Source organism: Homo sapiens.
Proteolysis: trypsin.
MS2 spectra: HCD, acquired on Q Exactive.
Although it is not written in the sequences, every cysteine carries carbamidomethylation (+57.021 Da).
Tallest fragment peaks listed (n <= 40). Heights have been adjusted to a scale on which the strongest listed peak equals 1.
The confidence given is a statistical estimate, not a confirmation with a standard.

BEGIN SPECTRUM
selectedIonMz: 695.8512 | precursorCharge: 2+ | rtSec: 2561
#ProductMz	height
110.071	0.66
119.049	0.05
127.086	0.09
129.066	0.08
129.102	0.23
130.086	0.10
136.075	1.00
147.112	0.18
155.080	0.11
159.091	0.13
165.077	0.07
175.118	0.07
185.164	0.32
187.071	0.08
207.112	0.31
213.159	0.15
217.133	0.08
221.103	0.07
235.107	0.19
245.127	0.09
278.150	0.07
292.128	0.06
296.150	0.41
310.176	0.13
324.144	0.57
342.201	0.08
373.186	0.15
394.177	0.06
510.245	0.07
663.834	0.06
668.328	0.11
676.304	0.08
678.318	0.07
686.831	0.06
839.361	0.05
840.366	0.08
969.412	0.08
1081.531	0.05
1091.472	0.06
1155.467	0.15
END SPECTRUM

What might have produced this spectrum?
LVELLM(ox)HNDYK
Confidence in the match: 0.99

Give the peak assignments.
- imm H, 110.071
- y1-H2O, 129.102
- y1-NH3, 130.086
- imm Y, 136.075
- y1, 147.112
- a2, 185.164
- b2, 213.159
- y2, 310.176
- b3, 342.201
- y5, 676.304
- b9, 1081.531

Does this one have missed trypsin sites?
No missed sites.